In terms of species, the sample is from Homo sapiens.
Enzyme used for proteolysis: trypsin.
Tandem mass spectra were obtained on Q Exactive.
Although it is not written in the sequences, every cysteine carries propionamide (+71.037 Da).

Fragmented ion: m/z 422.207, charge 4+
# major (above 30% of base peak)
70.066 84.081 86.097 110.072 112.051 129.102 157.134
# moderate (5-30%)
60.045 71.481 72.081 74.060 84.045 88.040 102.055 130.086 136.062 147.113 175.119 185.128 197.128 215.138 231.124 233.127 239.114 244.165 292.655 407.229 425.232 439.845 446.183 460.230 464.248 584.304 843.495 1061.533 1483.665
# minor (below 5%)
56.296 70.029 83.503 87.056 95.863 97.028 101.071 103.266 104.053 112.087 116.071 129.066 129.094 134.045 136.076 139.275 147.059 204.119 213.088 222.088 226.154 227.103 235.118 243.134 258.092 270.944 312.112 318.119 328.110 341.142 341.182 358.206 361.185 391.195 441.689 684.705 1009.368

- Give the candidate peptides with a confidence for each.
  ALECHPDKHPENPK
Confidence: 99%

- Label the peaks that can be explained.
  70.066 imm. P
74.060 y1^2
84.045 imm. E-18
84.081 imm. K-17
86.097 imm. L/I
87.056 imm. N
88.040 imm. D
102.055 imm. E
110.072 imm. H
129.102 y1-18
130.086 y1-17
147.113 y1
157.134 a2
185.128 b2
213.088 internal PD
215.138 internal LE-28
226.154 y2-18
227.103 internal PE
235.118 internal HP
243.134 internal LE
244.165 y2
292.655 y5^2
312.112 internal CH
341.182 y3-17
358.206 y3
361.185 y6^2
425.232 y7^2
584.304 y5
1061.533 y9
1483.665 y12-18